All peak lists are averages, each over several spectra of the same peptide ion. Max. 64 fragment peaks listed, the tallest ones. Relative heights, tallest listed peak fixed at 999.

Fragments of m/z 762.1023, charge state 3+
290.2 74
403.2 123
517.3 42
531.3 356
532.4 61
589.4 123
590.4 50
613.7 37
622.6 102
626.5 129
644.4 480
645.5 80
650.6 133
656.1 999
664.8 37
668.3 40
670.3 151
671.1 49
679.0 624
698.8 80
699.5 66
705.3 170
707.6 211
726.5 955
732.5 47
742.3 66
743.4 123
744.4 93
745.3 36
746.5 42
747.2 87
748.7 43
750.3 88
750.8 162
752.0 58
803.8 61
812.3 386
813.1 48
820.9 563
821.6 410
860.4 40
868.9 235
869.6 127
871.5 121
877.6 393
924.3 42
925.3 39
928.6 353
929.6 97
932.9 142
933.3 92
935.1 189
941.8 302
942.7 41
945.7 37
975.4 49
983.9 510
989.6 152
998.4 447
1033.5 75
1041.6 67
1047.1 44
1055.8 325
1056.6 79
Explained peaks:
290.2  y2 +DR
403.2  y3 +L
531.3  y4 +Q
644.4  y5 +L
871.5  y7 +NL
928.6  y8 +G
1041.6  y9 +L
626.5  y11++ +PL
935.1  y17++
983.9  y18++ +P
656.1  y18+++
705.3  y19+++ +F
743.4  y20+++ +N
1033.5  b10
517.3  b10++
622.6  b12++ +PL
679.0  b13++ +L
707.6  b14++ +G
820.9  b16++ +NL
877.6  b17++ +L
941.8  b18++ +Q
998.4  b19++ +L
1055.8  b20++ +D
932.9  b18-H2O++ or b18-NH3++
532.4  y4 M+1
645.5  y5 M+1
929.6  y8 M+1
Sequence: GNFPPGPRPLPLLGNLLQLDR
Assignment confidence: very strong, 99%
Other candidates: none
Mods: none | Elemental formula: C105H170N30O27 | Share of listed intensity explained: 62% | Order not fixed by the main ion series: P5-L10, P11-L12, N15-L16

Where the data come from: The specimen is from Rattus norvegicus. For these spectra the fragmentation method was CID. Low-resolution MS/MS; allow 0.5 m/z on fragment masses.